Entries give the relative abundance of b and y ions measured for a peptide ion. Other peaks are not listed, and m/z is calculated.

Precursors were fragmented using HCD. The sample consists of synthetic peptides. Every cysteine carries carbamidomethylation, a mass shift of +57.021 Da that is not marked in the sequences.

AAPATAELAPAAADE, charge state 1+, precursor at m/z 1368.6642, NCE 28
143.081 1 b2
240.134 10 b3
263.087 2 y2
311.171 14 b4
334.124 1 y3
405.162 4 y4
412.219 6 b5
476.199 1 y5
483.256 7 b6
573.251 100 y6
612.299 20 b7
644.289 29 y7
725.383 61 b8
757.373 4 y8
796.420 55 b9
886.415 2 y9
893.473 5 b10
957.452 1 y10
964.510 6 b11
1035.547 6 b12
1058.500 1 y11
1106.584 3 b13
1221.611 1 b14
1226.590 7 y13

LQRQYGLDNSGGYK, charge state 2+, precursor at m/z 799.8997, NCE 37
147.113 56 y1
242.150 12 b2
310.176 39 y2
367.198 26 y3
398.251 26 b3
424.219 33 y4
487.756 7 b8^2
511.251 24 y5
526.310 11 b4
544.778 3 b9^2
625.294 33 y6
645.315 3 b12^2
679.328 3 y12^2
689.373 15 b5
740.321 12 y7
743.358 3 y13^2
746.394 17 b6
853.405 6 y8
859.478 21 b7
910.427 17 y9
974.505 100 b8
1073.490 11 y10
1088.548 21 b9
1175.580 3 b10
1201.548 3 y11
1232.602 11 b11
1289.623 43 b12
1452.687 8 b13

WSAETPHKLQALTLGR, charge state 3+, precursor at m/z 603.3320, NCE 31
175.119 40 y1
232.140 8 y2
274.119 18 b2
345.224 10 y3
379.730 4 y7^2
436.272 21 y8^2
446.272 41 y4
500.319 13 y9^2
525.772 8 b9^2
559.356 27 y5
568.849 50 y10^2
617.375 95 y11^2
630.393 45 y6
667.899 30 y12^2
732.420 24 y13^2
758.452 40 y7
767.939 92 y14^2
809.358 5 b7
811.455 100 y15^2
871.536 55 y8
999.631 27 y9
1136.690 8 y10
1233.743 12 y11